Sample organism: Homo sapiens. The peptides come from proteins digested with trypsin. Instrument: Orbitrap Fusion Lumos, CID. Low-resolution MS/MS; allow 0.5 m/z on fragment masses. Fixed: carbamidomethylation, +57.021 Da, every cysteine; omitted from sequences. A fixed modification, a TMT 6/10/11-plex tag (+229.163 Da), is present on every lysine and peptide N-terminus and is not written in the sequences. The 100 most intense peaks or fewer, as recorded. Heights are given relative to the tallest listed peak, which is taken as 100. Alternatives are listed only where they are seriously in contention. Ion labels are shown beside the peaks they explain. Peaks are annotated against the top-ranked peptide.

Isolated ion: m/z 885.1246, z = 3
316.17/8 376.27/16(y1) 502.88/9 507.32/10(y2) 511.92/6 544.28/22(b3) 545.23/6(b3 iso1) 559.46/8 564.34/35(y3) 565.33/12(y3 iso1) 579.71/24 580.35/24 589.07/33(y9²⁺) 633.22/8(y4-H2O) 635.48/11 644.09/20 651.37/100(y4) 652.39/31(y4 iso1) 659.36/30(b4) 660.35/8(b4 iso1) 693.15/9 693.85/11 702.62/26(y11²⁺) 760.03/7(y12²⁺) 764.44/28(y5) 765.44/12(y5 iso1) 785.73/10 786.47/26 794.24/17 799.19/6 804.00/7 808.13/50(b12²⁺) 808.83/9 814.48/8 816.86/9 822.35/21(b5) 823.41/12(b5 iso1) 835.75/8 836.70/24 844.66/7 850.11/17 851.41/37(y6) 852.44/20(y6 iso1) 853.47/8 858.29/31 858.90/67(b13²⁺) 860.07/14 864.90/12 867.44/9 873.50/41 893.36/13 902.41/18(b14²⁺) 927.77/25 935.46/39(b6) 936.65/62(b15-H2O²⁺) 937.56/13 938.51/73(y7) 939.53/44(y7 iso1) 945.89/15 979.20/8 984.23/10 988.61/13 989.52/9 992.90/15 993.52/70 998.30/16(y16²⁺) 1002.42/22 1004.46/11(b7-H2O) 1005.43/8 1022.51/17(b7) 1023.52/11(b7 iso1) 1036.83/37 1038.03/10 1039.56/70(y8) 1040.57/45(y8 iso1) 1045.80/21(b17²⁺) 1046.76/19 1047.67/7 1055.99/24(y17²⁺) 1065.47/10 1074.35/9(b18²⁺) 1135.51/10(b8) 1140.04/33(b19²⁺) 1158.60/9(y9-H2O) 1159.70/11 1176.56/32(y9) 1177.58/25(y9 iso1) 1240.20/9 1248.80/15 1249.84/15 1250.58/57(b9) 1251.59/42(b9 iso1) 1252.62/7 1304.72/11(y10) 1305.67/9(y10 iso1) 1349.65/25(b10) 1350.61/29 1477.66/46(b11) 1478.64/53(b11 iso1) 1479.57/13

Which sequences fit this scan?
1. AQDDYISLDVQHTSSISGMK - 0.99

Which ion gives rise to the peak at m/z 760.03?
m/z 760.03 is labelled y12²⁺, which refers to the last 12 residues (DVQHTSSISGMK), charge 2+.

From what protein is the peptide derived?
Intron Large complex component GCFC2 (GCFC2, P16383), residues 152 to 171.